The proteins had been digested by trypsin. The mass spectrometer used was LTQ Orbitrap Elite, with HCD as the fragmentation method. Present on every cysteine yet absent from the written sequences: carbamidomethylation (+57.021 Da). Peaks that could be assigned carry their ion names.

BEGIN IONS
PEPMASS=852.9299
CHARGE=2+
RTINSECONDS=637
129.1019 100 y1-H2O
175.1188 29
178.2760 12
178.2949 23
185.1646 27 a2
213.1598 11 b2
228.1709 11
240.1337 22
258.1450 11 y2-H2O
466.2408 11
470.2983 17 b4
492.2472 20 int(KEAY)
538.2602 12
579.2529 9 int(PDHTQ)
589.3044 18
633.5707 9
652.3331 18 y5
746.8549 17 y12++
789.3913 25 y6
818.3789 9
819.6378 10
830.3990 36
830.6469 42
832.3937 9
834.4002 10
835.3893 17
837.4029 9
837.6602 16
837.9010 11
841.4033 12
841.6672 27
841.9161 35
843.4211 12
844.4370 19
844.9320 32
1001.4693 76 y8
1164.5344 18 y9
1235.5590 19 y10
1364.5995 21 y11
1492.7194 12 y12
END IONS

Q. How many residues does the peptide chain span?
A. Residue count: 14.

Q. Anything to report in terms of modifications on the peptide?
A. No modification to report.

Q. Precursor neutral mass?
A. 1703.845 Da [(m/z − 1.00728) × 2].

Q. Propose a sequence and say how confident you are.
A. IVKEAYPDHTQFEK 0.99

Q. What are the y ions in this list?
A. y5, y6, y8, y9, y10, y11 and y12.

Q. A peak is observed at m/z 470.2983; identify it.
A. You are looking at b4 at m/z 470.2983, which corresponds to the first 4 residues (IVKE), charge 1+.

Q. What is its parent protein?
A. Thymocyte nuclear protein 1 (Thyn1, Q91YJ3), residues 130 to 143.